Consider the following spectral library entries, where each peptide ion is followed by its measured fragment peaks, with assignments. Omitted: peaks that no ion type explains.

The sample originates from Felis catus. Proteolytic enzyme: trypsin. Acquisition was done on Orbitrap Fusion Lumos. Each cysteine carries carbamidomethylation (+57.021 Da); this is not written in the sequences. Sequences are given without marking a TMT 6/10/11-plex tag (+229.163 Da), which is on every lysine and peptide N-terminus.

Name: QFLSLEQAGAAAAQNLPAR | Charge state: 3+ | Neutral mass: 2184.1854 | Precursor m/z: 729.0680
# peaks
1039.559;38 "y11"
947.542;19 "b6"
911.502;31 "y9"
840.468;30 "y8"
818.494;38 "b5"
769.431;20 "y7"
705.412;42 "b4"
687.399;32 "b4-H2O"
618.380;34 "b3"
343.208;42 "y3"
230.169;100 "tag ion"
175.118;28 "y1"
120.080;26 "Imm-F"
102.055;28 "Imm-E"
Estimated confidence: high

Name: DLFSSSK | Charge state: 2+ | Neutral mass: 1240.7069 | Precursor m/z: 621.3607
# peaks
897.521;57 "y6"
784.439;70 "y5"
779.413;15 "b5"
692.381;34 "b4"
637.370;70 "y4"
612.356;36 "p-H2O^2"
605.348;55 "b3"
577.355;19 "a3"
550.339;37 "y3"
463.307;27 "y2"
458.280;62 "b2"
430.286;22 "a2"
376.275;35 "y1"
345.197;89 "b1"
230.170;100 "tag ion"
Estimated confidence: high

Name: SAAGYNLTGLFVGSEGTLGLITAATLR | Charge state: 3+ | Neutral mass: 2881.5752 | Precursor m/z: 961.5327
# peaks
1460.808;42 "y15 13C"
1459.806;37 "y15"
1186.713;44 "y12"
1177.637;42 "b10"
1064.554;67 "b9"
1028.647;21 "y10"
1007.531;24 "b8"
915.560;93 "y9"
906.486;31 "b7"
793.402;100 "b6"
745.456;29 "y7"
679.359;29 "b5"
632.370;24 "y6"
516.297;22 "b4"
460.286;18 "y4"
230.170;23 "tag ion"
175.118;19 "y1"
120.080;43 "Imm-F"
Estimated confidence: high

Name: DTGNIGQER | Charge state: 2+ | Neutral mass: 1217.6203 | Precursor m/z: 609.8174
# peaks
1044.505;34 "b8"
915.468;42 "b7"
874.432;100 "y8"
787.406;45 "b6"
773.390;21 "y7"
730.389;45 "b5"
617.306;68 "b4"
601.303;45 "p-NH3^2"
600.809;41 "p-H2O^2"
489.239;16 "y4"
472.211;19 "y4-NH3"
446.241;18 "b2"
345.195;49 "b1"
287.133;15 "y2-NH3"
230.169;65 "tag ion"
175.118;76 "y1"
112.086;17 "Imm-R-NH3"
Estimated confidence: high

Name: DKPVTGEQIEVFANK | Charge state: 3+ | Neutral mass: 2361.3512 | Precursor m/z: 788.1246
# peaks
936.530;36 "y6"
827.974;18 "b11^2"
807.491;22 "y5"
782.449;17 "p-NH3^3"
778.436;94 "b10^2"
713.918;39 "b9^2"
708.422;50 "y4"
657.376;100 "b8^2"
593.346;41 "b7^2"
561.354;36 "y3"
490.317;24 "y2"
376.275;36 "y1"
230.169;66 "tag ion"
120.080;17 "Imm-F"
Estimated confidence: high